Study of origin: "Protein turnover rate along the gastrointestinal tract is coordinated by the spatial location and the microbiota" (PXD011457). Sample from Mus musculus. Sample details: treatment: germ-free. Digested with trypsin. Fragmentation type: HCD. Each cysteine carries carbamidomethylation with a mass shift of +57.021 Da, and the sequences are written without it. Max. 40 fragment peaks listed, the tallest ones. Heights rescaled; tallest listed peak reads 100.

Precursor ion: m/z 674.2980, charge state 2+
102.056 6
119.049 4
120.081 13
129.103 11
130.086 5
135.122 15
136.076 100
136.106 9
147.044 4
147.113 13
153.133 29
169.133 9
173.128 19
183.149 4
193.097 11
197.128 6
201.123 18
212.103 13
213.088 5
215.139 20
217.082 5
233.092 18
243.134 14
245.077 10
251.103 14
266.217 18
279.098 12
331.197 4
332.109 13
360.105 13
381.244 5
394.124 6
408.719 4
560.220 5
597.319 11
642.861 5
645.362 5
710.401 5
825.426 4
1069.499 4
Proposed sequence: YDDEDISEDIK[+6.0201]
Confidence: 0.99
Competing matches: -
PTMs: a heavy SILAC label on K11
Chemical formula: C50[13C]6H84N12O26
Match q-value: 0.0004
Taxon: Mus musculus
Fragment ions:
102.056  imm E
135.122  y1-H2O
136.076  imm Y
136.106  y1-NH3
153.133  y1
173.128  internal IS-CO
201.123  internal IS
217.082  internal SE
245.077  internal DE
251.103  a2
266.217  y2
279.098  b2
332.109  internal SED
360.105  internal DDE
381.244  y3
394.124  b3
597.319  y5
710.401  y6
825.426  y7
1069.499  y9